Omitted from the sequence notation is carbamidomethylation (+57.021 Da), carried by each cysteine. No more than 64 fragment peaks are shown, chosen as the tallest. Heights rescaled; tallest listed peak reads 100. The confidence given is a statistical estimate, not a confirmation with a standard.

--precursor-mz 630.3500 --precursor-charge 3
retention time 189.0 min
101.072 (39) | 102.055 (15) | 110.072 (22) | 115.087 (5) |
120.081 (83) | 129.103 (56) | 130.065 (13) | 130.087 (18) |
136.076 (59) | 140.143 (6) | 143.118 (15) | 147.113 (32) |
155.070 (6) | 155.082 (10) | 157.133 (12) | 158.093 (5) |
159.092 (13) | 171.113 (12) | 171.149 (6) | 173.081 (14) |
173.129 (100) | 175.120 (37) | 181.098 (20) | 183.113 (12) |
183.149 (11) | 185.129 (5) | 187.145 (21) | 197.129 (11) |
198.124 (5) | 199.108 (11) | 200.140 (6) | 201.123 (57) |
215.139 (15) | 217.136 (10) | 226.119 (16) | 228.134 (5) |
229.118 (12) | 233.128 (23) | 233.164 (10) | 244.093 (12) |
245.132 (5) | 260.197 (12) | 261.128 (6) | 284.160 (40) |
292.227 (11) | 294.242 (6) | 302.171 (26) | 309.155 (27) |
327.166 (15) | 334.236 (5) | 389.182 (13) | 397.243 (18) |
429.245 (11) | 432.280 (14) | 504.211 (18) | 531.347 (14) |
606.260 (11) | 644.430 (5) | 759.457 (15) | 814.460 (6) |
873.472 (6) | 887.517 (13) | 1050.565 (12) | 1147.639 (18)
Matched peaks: immonium Q 101.072, y1-H2O 129.103, y1-NH3 130.087, immonium Y 136.076, y1 147.113, a2 173.129, b2-H2O 183.113, b2 201.123, y2 260.197, b3-H2O 284.160, b3 302.171, int(PTQ-H2O) 309.155, int(PTQ) 327.166, int(QPY) 389.182, b4-H2O 397.243, y4 432.280, int(PYQD) 504.211, y5 531.347, y6 644.430, y7 759.457, y8 887.517, y9 1050.565, y10 1147.639
Rank 1: TVTIPTQPYQDIVTALK isolated at M+1
Confidence in the match: 65%
Next best: TVTIPTQ[+0.9840]PYQDIVTALK, probability 25%
Deamidation and a 13C precursor both add about 1 Da.

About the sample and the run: The sample comes from Homo sapiens. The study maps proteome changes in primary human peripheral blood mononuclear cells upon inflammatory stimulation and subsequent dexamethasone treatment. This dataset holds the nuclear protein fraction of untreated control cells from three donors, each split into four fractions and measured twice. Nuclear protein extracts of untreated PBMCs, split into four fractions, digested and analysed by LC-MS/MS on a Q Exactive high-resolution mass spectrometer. Conditions of this sample: material: peripheral blood mononuclear cells; treatment: untreated control; extract: nuclear proteins; method: Q Exactive LC-MS/MS. The protease used was trypsin. The method of fragmentation was HCD.